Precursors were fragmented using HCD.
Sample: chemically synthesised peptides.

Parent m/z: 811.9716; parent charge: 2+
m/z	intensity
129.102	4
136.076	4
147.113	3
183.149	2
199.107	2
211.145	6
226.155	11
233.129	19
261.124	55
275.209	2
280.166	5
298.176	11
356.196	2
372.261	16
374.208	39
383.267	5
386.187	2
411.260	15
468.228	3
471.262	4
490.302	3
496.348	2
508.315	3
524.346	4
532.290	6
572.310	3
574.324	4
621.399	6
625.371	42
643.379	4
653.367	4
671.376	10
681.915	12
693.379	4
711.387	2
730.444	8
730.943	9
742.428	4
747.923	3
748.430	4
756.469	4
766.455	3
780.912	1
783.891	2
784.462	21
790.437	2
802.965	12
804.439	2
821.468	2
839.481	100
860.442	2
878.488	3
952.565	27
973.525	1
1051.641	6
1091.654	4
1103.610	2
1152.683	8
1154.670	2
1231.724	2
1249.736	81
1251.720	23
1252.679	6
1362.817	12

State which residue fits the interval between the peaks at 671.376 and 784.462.
Delta = 113.086; match: leucine or isoleucine (L/I) (residue mass 113.084).

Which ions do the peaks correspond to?
y1 147.11
y2 275.21
y3 372.26
y4 532.29
y6 742.43
y7 839.48
y8 952.57
y9 1051.64
y10 1152.68
y11 1249.74
y11 2+ 625.37
y12 1362.82
y12 2+ 681.92
y13 2+ 730.44
b2 261.12
b3 374.21
b4 471.26
b5 572.31
b6 671.38
b7 784.46
b10 1091.65
y1-H2O 129.10
y11-H2O 1231.72
b3-H2O 356.20
b6-H2O 653.37
b7-H2O 766.46
a2 233.13
a6 643.38
a7 756.47
precursor-H2O 2+ 802.97
internal PL-CO 183.15
internal PT 199.11
internal PL 211.15
internal PK 226.16
internal PTV-H2O 280.17
internal PTV 298.18
internal C(+57.02)PK 386.19
internal LPTV 411.26
internal PPLC(+57.02) 468.23
internal PLPTV 508.32
internal PLPTVL 621.40
internal PPLC(+57.02)PK 693.38
imm(Y) 136.08
y13 2+ isotope 730.94

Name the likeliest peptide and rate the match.
YPLPTVLPPLC(+57.02)PKK, probability 99%

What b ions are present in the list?
b2, b3, b4, b5, b6, b7 and b10.

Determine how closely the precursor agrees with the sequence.
The calculated m/z comes out at 811.9706, for an error of +1.3 ppm.

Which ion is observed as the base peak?
The peak at m/z 839.481 belongs to y7, i.e. the last 7 residues (PPLCPKK), charge 1+.

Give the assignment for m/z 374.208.
m/z 374.208 is assigned as b3, that is, the first 3 residues (YPL), charge 1+.